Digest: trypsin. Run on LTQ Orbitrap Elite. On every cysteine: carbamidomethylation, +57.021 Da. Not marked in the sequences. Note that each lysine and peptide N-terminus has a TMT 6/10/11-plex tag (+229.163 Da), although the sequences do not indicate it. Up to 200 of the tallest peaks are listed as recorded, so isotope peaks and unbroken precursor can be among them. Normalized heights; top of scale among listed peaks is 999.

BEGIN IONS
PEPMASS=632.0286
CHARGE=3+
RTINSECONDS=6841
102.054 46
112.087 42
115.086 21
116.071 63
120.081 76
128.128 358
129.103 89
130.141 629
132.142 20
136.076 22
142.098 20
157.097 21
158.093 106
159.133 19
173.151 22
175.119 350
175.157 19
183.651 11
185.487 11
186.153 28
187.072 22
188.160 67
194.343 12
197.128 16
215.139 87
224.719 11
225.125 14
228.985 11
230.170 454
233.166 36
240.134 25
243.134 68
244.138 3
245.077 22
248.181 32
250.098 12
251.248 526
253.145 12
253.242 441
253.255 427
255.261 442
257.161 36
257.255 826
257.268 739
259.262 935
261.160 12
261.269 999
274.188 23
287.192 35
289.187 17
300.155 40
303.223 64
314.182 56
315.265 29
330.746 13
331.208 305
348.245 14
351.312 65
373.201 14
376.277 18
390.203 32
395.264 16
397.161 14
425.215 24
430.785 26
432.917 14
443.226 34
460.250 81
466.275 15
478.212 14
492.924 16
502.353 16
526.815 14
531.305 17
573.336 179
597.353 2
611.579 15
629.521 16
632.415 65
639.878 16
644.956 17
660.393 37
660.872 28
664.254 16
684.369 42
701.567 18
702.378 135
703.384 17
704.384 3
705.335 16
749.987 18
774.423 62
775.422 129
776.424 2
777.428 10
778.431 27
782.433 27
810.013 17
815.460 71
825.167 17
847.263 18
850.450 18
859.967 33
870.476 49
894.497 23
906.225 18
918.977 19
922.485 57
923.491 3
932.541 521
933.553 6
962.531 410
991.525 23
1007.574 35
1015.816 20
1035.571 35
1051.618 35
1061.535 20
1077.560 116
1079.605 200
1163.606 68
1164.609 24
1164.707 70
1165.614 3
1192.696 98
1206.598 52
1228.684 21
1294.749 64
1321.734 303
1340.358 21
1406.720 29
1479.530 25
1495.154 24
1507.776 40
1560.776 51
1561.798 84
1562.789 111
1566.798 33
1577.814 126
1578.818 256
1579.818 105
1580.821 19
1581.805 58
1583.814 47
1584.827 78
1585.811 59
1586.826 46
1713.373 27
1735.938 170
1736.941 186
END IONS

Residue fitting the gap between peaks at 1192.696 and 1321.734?
The separation is 129.038, consistent with glutamate (E) at residue mass 129.043.

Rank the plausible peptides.
TKEDFIEIEGVR
Match confidence: confident, 99%
Could also be: n/a

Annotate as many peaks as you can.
{"175.119": "y1", "274.188": "y2", "331.208": "y3", "460.250": "y4", "573.336": "y5", "702.378": "y6", "815.460": "y7", "962.531": "y8", "1077.560": "y9", "1206.598": "y10", "932.541": "b4", "1079.605": "b5", "1192.696": "b6", "1321.734": "b7", "782.433": "b9++", "158.093": "y1-NH3", "257.161": "y2-NH3", "314.182": "y3-NH3", "443.226": "y4-NH3", "684.369": "y6-H2O", "531.305": "b5-H2O++", "303.223": "a1", "1051.618": "a5", "1164.707": "a6", "300.155": "internal IEG", "390.203": "internal FIE", "102.054": "E immonium", "112.087": "R-NH3 immonium", "120.081": "F immonium", "230.170": "intact tag", "128.128": "tag reporter", "130.141": "tag reporter", "703.384": "y6 isotope", "704.384": "y6 2nd isotope", "933.553": "b4 isotope"}

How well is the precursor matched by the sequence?
The m/z calculates to 632.0277, so the error is +1.4 ppm.

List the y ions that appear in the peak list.
y1, y2, y3, y4, y5, y6, y7, y8, y9 and y10.

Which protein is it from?
long-chain-fatty-acid--CoA ligase (MGAL_10B058556, A0A8B6EWM2), residues 496 to 507.